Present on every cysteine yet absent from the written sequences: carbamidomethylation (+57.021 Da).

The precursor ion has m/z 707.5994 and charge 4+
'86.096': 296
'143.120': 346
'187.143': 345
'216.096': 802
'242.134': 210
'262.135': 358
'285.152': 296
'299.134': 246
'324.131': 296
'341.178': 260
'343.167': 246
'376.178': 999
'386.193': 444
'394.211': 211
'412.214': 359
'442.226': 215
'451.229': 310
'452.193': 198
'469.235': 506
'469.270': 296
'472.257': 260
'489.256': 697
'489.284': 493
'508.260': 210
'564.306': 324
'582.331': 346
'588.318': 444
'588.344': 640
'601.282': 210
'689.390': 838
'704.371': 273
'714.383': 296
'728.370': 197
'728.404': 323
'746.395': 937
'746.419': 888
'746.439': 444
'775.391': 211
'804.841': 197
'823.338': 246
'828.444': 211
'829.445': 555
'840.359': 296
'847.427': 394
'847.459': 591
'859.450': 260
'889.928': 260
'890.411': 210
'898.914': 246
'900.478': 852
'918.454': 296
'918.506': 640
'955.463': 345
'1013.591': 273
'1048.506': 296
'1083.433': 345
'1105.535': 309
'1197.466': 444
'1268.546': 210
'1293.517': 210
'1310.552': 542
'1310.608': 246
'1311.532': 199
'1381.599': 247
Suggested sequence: AVNTTLNGGEQWMHEGAIATGTVINDK
P(correct): 0.90
Alternative assignments: -
Modifications: none; Mass error: +2.8 ppm; Intensity explained: 48%; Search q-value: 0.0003; Protein: Antigen 43 (flu, P39180); Protein positions: 146-172; Organism: Escherichia coli; Precursor neutral mass: 2826.368 Da; Order not shown by the fragments: A1-N3, T4-N7, E10-A17, V23-I24, D26-K27
Labelled peaks: 262.135 is y2, 376.178 is y3, 588.344 is y5, 689.390 is y6, 746.395 is y7, 847.459 is y8, 918.506 is y9, 285.152 is b3, 714.383 is b7, 828.444 is b9, 898.914 is b17²⁺, 955.463 is b18²⁺, 728.404 is y7-H2O, 829.445 is y8-H2O, 900.478 is y9-H2O, 451.229 is y9-NH3²⁺, 704.371 is y14-H2O²⁺, 1048.506 is y20-H2O²⁺, 1105.535 is y21-H2O²⁺, 469.235 is b5-H2O, 582.331 is b6-H2O, 890.411 is b17-NH3²⁺, 143.120 is a2, 324.131 is internal HEG, 343.167 is internal IND, 86.096 is L/I immonium

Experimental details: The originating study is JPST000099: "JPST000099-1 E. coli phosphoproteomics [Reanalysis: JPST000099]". Material from Escherichia coli was analysed. Sample details: extract: phosphopeptide enrichment. Peptides were generated by digestion with trypsin. The experiment used TripleTOF 5600 as its mass spectrometer.